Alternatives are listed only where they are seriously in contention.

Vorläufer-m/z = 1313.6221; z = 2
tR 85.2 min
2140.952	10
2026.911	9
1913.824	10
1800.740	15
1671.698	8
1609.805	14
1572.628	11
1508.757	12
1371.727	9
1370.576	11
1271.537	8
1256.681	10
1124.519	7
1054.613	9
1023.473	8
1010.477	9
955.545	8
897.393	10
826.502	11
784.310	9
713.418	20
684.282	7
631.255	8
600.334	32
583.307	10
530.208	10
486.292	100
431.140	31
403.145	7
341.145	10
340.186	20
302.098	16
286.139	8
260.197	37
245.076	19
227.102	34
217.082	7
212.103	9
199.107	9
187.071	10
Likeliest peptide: DEGEVTASDITHDSDVEILNPELK (confident)
Modified residues: none | Share of listed intensity explained: 90% | Cleavages seen: 15 of 23 | Protein match: DNA-directed RNA polymerase subunit alpha (rpoA, P66705) | Observed mass: 2625.230 Da
Peaks accounted for:
* 187.071 = internal-EG
* 199.107 = internal-PE-CO
* 212.103 = internal-NP
* 217.082 = a(2)+
* 227.102 = internal-PE
* 245.076 = b(2)+
* 260.197 = y(2)+
* 286.139 = internal-GEV
* 302.098 = b(3)+
* 340.186 = internal-PEL
* 341.145 = internal-NPE
* 403.145 = a(4)+
* 431.140 = b(4)+
* 486.292 = y(4)+
* 530.208 = b(5)+
* 583.307 = y(5)-NH3+
* 600.334 = y(5)+
* 631.255 = b(6)+
* 684.282 = b(7)-H2O+
* 713.418 = y(6)+
* 826.502 = y(7)+
* 955.545 = y(8)+
* 1054.613 = y(9)+
* 1256.681 = y(11)+
* 1370.576 = b(13)+
* 1508.757 = y(13)+
* 1572.628 = b(15)+
* 1609.805 = y(14)+
* 1671.698 = b(16)+
* 1800.740 = b(17)+
* 1913.824 = b(18)+
* 2026.911 = b(19)+
* 2140.952 = b(20)+

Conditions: Material from Staphylococcus aureus was analysed. Peptides were produced with trypsin as the protease. Instrument: Q Exactive HF.